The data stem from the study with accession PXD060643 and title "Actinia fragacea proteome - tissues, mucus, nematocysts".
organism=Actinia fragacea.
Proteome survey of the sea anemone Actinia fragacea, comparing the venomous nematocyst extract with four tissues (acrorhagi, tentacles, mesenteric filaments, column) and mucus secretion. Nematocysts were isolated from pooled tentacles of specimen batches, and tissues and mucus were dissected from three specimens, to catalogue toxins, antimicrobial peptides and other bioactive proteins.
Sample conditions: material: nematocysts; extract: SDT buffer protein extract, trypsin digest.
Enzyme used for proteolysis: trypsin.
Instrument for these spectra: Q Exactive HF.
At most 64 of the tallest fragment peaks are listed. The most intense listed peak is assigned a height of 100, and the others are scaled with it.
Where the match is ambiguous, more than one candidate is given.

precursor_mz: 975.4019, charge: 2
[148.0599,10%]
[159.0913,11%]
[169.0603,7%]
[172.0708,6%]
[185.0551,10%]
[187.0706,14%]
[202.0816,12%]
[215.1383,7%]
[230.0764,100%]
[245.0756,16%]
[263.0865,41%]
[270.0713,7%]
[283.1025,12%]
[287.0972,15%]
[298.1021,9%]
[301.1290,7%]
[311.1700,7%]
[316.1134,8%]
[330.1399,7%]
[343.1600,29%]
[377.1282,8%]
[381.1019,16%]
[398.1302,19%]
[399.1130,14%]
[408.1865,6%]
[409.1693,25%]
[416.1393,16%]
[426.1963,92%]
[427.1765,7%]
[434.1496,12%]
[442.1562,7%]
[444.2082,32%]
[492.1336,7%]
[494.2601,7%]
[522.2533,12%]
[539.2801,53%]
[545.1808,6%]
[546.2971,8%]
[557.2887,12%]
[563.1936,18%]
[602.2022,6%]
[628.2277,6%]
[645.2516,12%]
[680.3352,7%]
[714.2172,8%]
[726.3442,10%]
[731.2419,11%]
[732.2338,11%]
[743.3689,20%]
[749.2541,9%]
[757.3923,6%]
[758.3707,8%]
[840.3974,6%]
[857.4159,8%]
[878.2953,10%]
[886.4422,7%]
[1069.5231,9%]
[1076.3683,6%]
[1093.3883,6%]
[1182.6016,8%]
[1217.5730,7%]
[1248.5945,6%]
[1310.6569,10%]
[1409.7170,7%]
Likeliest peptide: DNLTLWNSQEGEEGNDE
ID confidence: firm
Modified residues: none
Elemental formula: C79H116N22O36
Mass error: -1.5 ppm
Share of listed intensity explained: 70%
Cleavages seen: 13 of 16
Protein match: 14-3-3-like protein 2 (LOC116286467, A0A6P8H7Y1)
Location: 226-242
Precursor neutral mass: 1948.789 Da
Peak labels:
230.0764: b2+
426.1963: b4-H2O+
539.2801: b5-H2O+
263.0865: y2+
444.2082: b4+
343.1600: b3+
743.3689: b6+
563.1936: y5+
245.0756: y2-H2O+
416.1393: y4-H2O+
287.0972: internal GND
187.0706: internal EG
557.2887: b5+
434.1496: y4+
202.0816: a2+
159.0913: imm W
732.2338: y7-NH3+
731.2419: y7-H2O+
148.0599: y1+
878.2953: y8+
726.3442: b6-NH3+
298.1021: internal EGE-H2O
749.2541: y7+
316.1134: internal EGE
857.4159: b7+
377.1282: y3+
301.1290: internal WN
330.1399: internal NSQ
427.1765: b4-NH3+
169.0603: internal EG-H2O
215.1383: internal LT
1093.3883: y10+
172.0708: internal GN
545.1808: y5-H2O+
1076.3683: y10-NH3+